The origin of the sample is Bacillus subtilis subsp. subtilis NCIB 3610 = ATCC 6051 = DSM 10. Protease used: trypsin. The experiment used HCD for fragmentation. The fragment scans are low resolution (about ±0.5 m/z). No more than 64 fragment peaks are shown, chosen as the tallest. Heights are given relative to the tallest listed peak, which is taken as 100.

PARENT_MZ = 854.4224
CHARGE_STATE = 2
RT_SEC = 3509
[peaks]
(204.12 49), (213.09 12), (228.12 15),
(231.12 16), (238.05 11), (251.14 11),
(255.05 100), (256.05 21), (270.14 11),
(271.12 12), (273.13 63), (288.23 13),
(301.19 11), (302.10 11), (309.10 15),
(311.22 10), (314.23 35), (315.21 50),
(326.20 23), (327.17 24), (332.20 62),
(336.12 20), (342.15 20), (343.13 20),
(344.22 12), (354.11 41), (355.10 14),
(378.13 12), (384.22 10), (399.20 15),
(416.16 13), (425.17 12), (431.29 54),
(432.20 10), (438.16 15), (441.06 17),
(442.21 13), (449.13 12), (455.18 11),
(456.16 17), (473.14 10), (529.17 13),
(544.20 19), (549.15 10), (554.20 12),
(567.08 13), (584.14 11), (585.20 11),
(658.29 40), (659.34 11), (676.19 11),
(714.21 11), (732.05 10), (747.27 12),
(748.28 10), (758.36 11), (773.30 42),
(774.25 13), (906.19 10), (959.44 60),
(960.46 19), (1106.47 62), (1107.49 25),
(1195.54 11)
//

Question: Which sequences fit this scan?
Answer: ANSVTEFWDNLVQGK
How sure: 0.99

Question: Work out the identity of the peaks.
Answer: {"y2": 204.12, "b3-H2O": 255.05, "b3": 273.13, "y3-H2O": 314.23, "y3": 332.20, "b4-H2O": 354.11, "y4": 431.29, "y4 iso1": 432.20, "b5-H2O": 455.18, "b5-NH3": 456.16, "b5": 473.14, "y5": 544.20, "b6-H2O": 584.14, "b6-NH3": 585.20, "y6": 658.29, "y6 iso1": 659.34, "y7": 773.30, "y7 iso1": 774.25, "y8": 959.44, "y8 iso1": 960.46, "y9": 1106.47, "y9 iso1": 1107.49}

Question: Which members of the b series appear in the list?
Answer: b3 and b5.

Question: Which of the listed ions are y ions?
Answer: y2, y3, y4, y5, y6, y7, y8 and y9.

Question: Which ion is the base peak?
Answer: The peak at m/z 255.05 comes from b3-H2O, that is, the first 3 residues (ANS), charge 1+ after loss of water.

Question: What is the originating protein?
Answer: Polyketide synthase PksR (pksR, O31784), residues 1543 to 1557.